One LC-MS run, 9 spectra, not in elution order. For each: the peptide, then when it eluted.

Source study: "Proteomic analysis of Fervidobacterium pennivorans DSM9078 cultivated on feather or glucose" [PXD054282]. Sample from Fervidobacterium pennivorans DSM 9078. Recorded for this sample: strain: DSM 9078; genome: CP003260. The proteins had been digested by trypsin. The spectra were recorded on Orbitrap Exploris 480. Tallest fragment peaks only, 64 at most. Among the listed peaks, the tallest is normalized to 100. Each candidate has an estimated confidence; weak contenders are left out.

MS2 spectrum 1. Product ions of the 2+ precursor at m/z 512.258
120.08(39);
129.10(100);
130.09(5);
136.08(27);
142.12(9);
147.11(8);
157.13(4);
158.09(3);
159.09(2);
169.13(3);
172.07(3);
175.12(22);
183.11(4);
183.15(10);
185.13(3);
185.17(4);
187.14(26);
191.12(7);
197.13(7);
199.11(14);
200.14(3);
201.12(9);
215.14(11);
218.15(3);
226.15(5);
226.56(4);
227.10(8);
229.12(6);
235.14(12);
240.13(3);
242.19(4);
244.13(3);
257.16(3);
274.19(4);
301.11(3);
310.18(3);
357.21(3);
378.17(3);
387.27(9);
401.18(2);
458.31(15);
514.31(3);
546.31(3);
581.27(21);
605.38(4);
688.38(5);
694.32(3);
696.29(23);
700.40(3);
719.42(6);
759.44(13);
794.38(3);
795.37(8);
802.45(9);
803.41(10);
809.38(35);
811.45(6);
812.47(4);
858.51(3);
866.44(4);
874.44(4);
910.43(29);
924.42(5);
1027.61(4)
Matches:
#1 ITLDYNER	near certain, 99%
Annotation:
mz,ion
136.08,immonium Y
158.09,y1-NH3
175.12,y1
187.14,a2
197.13,b2-H2O
215.14,b2
401.18,y3-NH3
581.27,y4
696.29,y5
809.38,y6
910.43,y7
tR = 40.0 min

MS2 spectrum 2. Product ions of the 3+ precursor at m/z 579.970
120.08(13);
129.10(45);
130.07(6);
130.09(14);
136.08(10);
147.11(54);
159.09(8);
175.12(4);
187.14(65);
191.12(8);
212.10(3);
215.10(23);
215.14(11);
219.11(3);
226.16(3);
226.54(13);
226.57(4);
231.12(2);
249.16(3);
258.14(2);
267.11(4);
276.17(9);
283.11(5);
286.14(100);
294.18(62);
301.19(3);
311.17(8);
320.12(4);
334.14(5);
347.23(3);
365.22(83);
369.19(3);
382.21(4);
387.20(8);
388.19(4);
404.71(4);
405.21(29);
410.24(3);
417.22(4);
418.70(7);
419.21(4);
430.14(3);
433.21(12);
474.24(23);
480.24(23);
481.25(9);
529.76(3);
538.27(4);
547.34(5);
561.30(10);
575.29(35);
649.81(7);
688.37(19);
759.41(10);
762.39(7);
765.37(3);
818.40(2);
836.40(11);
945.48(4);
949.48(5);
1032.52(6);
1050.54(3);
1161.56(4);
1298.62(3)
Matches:
#1 TLPKHESWALTGANGR	near certain, 99%
Annotation:
mz,ion
159.09,immonium W
175.12,y1
187.14,a2
215.14,b2
294.18,b3-H2O
417.22,y4
474.24,y5
575.29,y6
649.81,y12++
688.37,y7
759.41,y8
762.39,y14++
765.37,internal PKHESW
945.48,y9
1032.52,y10
1050.54,b9
1161.56,y11
1298.62,y12
tR = 31.1 min

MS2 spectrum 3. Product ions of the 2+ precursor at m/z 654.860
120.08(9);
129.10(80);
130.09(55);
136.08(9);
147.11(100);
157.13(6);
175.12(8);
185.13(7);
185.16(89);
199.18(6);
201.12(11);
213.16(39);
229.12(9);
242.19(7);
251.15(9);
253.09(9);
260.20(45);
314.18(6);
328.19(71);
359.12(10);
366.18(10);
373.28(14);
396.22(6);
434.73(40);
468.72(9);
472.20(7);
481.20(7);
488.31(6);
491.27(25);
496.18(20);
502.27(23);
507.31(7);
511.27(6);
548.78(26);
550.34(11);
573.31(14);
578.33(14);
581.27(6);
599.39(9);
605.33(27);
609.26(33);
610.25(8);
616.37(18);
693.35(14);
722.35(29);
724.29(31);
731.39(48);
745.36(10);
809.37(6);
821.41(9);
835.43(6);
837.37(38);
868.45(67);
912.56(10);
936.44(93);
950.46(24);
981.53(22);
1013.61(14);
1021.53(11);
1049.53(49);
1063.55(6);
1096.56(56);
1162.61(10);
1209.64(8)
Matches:
#1 VLDLHDQDIIK	near certain, 99%
Annotation:
mz,ion
129.10,y1-H2O
130.09,y1-NH3
147.11,y1
185.16,a2
201.12,internal LD-CO
213.16,b2
229.12,internal LD
242.19,y2-H2O
251.15,internal LH
253.09,internal HD
260.20,y2
328.19,b3
359.12,internal DQD
366.18,internal DLH
373.28,y3
434.73,y7++
468.72,b8++
472.20,internal DQDI
481.20,internal DLHD
488.31,y4
491.27,y8++
496.18,internal HDQD
548.78,y9++
550.34,a5
578.33,b5
605.33,y10++
616.37,y5
693.35,b6
731.39,y6
821.41,b7
868.45,y7
936.44,b8
981.53,y8
1021.53,a9
1049.53,b9
1096.56,y9
1162.61,b10
1209.64,y10
tR = 61.3 min

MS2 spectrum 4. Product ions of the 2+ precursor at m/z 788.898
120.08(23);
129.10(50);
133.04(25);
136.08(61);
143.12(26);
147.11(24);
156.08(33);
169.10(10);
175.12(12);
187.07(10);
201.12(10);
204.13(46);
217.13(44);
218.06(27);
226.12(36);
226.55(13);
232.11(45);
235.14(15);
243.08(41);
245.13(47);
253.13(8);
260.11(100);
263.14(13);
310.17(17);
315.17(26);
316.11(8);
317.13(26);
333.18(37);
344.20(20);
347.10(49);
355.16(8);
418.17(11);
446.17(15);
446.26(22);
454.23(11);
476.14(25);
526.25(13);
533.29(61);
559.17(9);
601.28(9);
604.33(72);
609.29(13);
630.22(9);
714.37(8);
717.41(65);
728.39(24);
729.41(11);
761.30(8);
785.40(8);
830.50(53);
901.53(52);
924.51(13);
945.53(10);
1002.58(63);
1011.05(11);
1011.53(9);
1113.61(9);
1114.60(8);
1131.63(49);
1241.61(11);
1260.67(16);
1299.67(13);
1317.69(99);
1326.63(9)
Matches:
#1 VC(cam)GEETALLASIEGK	near certain, 99%
Annotation:
mz,ion
129.10,y1-H2O
133.04,immonium C(cam)
147.11,y1
187.07,internal GE
201.12,internal SI
204.13,y2
218.06,internal C(cam)G
232.11,a2
260.11,b2
315.17,y3-H2O
316.11,internal GEE
317.13,b3
333.18,y3
347.10,internal C(cam)GE
418.17,a4
446.17,b4
446.26,y4
476.14,internal C(cam)GEE
533.29,y5
604.33,y6
717.41,y7
830.50,y8
901.53,y9
1002.58,y10
1113.61,y11-H2O
1114.60,y11-NH3
1131.63,y11
1260.67,y12
1299.67,y13-H2O
1317.69,y13
tR = 76.2 min

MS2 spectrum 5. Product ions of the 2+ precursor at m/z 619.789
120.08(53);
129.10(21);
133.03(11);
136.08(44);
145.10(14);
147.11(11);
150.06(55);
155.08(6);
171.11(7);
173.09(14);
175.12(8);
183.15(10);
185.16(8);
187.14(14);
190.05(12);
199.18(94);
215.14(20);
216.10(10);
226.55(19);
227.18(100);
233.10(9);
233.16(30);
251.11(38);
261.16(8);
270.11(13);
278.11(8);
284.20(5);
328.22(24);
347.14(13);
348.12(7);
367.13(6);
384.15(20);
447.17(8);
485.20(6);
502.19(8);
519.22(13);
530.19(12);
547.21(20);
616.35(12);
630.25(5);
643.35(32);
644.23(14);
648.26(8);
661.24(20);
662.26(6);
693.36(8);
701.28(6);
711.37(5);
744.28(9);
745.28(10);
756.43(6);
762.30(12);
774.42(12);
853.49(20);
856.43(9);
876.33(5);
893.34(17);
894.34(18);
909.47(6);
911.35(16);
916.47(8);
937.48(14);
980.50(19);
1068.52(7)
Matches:
#1 ILTPGDNYNTM	near certain, 99%
Annotation:
mz,ion
136.08,immonium Y
150.06,y1
155.08,internal PG
187.14,internal LT-CO
199.18,a2
215.14,internal LT
216.10,internal NT
227.18,b2
233.10,y2-H2O
251.11,y2
270.11,internal PGD
278.11,internal NY
328.22,b3
347.14,y3-H2O
348.12,y3-NH3
384.15,internal PGDN
547.21,internal PGDNY
693.36,b7-H2O
711.37,b7
893.34,y8-H2O
894.34,y8-NH3
911.35,y8
tR = 64.3 min

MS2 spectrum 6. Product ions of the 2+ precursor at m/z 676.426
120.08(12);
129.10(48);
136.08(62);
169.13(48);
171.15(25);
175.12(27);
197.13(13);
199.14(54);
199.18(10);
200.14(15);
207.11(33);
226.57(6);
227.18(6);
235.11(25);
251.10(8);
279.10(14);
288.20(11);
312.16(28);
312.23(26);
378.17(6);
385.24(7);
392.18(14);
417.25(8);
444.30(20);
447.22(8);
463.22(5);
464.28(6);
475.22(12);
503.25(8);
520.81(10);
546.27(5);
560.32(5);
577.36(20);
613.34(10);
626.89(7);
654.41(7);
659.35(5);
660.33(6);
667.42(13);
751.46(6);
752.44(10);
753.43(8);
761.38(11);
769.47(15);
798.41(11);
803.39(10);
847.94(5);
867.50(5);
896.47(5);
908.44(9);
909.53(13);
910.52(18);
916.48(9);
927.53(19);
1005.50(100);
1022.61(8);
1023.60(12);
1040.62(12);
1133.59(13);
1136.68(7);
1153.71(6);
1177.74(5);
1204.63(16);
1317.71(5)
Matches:
#1 VVIIGTPIDLRR	near certain, 98%
Annotation:
mz,ion
171.15,a2
175.12,y1
199.14,b2
312.23,b3
385.24,y6++
444.30,y3
464.28,y8++
520.81,y9++
577.36,y10++
626.89,y11++
654.41,y5-H2O
667.42,prec-H2O++
751.46,y6-H2O
752.44,y6-NH3
769.47,y6
909.53,y8-H2O
910.52,y8-NH3
927.53,y8
1022.61,y9-H2O
1023.60,y9-NH3
1040.62,y9
1136.68,y10-NH3
1153.71,y10
1177.74,b11
tR = 77.4 min

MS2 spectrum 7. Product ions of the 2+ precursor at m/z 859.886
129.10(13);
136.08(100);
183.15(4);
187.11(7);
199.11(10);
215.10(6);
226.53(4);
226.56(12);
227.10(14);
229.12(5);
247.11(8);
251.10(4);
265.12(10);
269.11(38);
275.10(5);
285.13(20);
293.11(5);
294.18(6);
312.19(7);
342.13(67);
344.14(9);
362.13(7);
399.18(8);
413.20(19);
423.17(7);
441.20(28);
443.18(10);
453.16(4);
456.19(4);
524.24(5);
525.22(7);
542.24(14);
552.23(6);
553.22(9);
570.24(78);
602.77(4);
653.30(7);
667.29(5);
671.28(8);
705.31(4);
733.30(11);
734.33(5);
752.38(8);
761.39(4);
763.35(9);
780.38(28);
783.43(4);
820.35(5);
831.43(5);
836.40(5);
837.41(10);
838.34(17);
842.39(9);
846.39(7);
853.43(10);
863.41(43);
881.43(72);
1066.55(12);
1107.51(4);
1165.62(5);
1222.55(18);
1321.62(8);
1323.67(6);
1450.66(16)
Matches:
#1 FHNGNPLTPEDVEYS	near certain, 99%
Annotation:
mz,ion
136.08,immonium Y
187.11,internal DV-CO
199.11,internal TP
215.10,internal DV
227.10,internal PE
229.12,internal VE
251.10,y2-H2O
265.12,internal EY-CO
269.11,y2
275.10,internal EY-H2O
285.13,b2
293.11,internal EY
294.18,internal PLT-H2O
312.19,internal PLT
342.13,internal PED
344.14,internal EDV
399.18,b3
423.17,internal HNGN
441.20,internal PEDV
443.18,internal TPED
542.24,a5
552.23,b5-H2O
553.22,b5-NH3
570.24,b5
602.77,b11-H2O++
667.29,b6
733.30,internal PEDVEY
752.38,a7
763.35,b7-NH3
780.38,b7
838.34,y7
853.43,a8
863.41,b8-H2O
881.43,b8
1222.55,b11
1321.62,b12
1450.66,b13
tR = 58.4 min

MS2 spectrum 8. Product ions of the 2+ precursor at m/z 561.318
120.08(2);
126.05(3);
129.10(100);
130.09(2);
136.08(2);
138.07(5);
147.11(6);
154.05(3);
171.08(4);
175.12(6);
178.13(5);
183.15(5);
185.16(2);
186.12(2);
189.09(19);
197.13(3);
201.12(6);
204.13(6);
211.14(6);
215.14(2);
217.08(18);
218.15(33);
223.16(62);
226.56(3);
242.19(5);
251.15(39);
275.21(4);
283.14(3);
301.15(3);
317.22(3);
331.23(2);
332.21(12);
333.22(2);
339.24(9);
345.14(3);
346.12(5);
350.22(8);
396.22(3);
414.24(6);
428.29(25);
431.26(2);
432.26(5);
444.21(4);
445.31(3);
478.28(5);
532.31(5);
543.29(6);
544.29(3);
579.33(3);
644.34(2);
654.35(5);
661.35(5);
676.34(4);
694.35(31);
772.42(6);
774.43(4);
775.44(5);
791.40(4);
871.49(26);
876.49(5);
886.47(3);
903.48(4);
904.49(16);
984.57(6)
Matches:
#1 HIVGATDPLKA	near certain, 99%
Annotation:
mz,ion
183.15,internal PL-CO
189.09,internal TD-CO
201.12,y2-NH3
211.14,internal PL
217.08,internal TD
218.15,y2
223.16,a2
242.19,internal LK
251.15,b2
331.23,y3
332.21,b3-H2O
339.24,internal PLK
345.14,internal GATD
350.22,b3
428.29,y4
478.28,b5
579.33,b6
676.34,b7-H2O
694.35,b7
772.42,y8
791.40,b8
871.49,y9
876.49,a9
886.47,b9-H2O
904.49,b9
984.57,y10
tR = 31.6 min

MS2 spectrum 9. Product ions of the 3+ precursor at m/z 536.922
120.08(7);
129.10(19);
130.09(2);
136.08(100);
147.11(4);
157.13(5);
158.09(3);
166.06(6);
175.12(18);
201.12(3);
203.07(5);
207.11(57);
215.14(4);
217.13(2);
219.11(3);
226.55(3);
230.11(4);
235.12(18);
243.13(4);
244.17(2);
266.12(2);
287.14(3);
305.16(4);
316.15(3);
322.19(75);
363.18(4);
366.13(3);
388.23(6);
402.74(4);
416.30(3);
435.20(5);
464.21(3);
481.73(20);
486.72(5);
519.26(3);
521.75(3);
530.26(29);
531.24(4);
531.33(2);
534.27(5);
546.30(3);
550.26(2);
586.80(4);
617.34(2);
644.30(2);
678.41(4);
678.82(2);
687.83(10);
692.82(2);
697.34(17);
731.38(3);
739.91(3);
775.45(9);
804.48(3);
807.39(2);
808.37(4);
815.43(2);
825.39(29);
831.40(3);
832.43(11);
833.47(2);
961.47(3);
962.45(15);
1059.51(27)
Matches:
#1 AYSDLPHQYVMER	near certain, 99%
Annotation:
mz,ion
136.08,immonium Y
158.09,y1-NH3
175.12,y1
203.07,internal SD
207.11,a2
235.12,internal PH
266.12,internal HQ
287.14,y2-NH3
316.15,internal SDL
363.18,internal PHQ
366.13,internal YSD
435.20,y3
481.73,y7++
521.75,y8-NH3++
530.26,y8++
531.24,prec-NH3+++
534.27,y4
586.80,y9++
678.82,y11-H2O++
687.83,y11++
697.34,y5
807.39,y6-H2O
808.37,y6-NH3
825.39,y6
962.45,y7
1059.51,y8
tR = 46.6 min